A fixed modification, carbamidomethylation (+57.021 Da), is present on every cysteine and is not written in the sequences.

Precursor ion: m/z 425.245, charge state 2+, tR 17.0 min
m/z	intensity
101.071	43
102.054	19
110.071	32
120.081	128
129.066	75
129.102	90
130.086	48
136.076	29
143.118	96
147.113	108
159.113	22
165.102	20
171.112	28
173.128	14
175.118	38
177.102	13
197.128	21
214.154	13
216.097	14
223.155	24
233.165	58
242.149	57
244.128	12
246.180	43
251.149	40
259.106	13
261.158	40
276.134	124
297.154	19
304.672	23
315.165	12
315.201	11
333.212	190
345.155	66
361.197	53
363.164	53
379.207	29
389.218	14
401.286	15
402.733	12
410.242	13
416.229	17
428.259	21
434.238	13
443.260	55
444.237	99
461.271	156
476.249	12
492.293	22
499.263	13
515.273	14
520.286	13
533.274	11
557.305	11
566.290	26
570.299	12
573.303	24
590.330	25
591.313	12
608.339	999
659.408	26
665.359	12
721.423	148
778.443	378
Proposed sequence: AGIFQSVK - very strong
Modifications: none
Formula: C39H64N10O11
Calculated monoisotopic mass: 848.4756 Da
Matched intensity: 81%
Bond coverage: 7 of 7
Organism: Homo sapiens
Measured neutral mass: 848.475 Da
Peak assignments: y1 147.113, y2 246.180, y3 333.212, y4 461.271, y5 608.339, y5++ 304.672, y6 721.423, y7 778.443, b2 129.066, b3 242.149, b4 389.218, y1-H2O 129.102, y1-NH3 130.086, y3-H2O 315.201, y4-H2O 443.260, y5-H2O 590.330, y5-NH3 591.313, b5-H2O 499.263, a2 101.071, a3 214.154, int GI-CO 143.118, int GI 171.112, int QS 216.097, int IF-CO 233.165, int IF 261.158, int FQ 276.134, int QSV-H2O 297.154, int QSV 315.165, int FQS-H2O 345.155, int FQS 363.164, int IFQS 476.249, imm. F 120.081

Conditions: Derived from Homo sapiens. The peptides come from proteins digested with trypsin. MS instrument: Orbitrap Fusion Lumos.